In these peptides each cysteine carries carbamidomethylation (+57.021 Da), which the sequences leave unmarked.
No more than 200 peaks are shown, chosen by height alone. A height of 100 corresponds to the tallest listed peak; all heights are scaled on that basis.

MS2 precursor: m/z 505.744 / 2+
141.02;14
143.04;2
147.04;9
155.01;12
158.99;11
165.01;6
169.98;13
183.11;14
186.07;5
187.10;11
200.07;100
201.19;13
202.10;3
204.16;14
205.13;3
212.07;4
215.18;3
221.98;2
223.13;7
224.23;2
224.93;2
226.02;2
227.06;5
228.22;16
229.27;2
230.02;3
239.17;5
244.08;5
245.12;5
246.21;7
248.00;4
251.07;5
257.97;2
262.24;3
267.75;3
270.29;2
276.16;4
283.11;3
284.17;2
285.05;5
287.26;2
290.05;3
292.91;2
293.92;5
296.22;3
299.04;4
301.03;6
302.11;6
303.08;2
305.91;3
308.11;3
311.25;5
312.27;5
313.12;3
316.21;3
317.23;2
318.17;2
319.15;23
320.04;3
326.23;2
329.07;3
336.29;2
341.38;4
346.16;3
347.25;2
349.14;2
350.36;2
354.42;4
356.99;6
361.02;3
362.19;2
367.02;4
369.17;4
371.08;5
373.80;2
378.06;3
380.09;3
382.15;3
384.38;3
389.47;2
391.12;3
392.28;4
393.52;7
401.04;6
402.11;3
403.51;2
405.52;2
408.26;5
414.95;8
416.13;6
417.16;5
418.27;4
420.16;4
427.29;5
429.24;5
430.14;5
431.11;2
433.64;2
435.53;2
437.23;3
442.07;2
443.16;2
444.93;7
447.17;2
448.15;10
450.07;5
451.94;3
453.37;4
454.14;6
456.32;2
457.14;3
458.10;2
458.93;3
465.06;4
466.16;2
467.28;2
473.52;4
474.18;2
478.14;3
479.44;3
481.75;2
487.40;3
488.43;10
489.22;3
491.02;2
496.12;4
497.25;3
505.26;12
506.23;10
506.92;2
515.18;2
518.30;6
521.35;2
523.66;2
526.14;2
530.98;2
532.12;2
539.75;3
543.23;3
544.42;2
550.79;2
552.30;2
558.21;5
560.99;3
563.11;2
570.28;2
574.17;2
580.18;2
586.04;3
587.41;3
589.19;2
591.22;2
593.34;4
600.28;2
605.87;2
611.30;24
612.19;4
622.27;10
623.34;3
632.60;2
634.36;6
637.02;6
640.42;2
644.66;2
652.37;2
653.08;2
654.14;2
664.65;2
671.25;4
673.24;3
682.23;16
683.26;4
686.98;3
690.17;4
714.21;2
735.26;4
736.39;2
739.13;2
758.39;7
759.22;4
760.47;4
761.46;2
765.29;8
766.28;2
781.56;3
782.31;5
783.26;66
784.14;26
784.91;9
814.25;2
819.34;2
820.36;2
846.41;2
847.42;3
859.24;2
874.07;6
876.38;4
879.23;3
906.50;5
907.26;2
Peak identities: 147.04 y1 +K, 204.16 y2 +G, 319.15 y3 +D, 448.15 y4 +E, 611.30 y5 +Y, 682.23 y6 +A, 783.26 y7 +T, 228.22 b2 +NI, 187.10 y2-NH3, 200.07 a2, 612.19 y5 13C, 683.26 y6 13C, 784.14 y7 13C
Potential peptides:
* NITAYEDGK (confidence 99%)
Modifications: none; Elemental formula: C43H67N11O17; Explained intensity: 31%; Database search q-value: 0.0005; Protein match: Lipoprotein (HMPREF0389_01610, D6GU20); Protein positions: 188-196; Protein's organism: Filifactor alocis; Measured neutral mass: 1009.473 Da

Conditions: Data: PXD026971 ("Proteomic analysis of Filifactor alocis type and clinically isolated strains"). The origin of the sample is Filifactor alocis. Recorded for this sample: material: cells; medium: fastidious anaerobe agar; time: 3 days; extract: tryptic digest (PreOmics iST). Protease: trypsin. Instrument: Orbitrap Fusion; fragmentation: HCD. Fragments were measured at unit resolution, so match them within 0.5 m/z.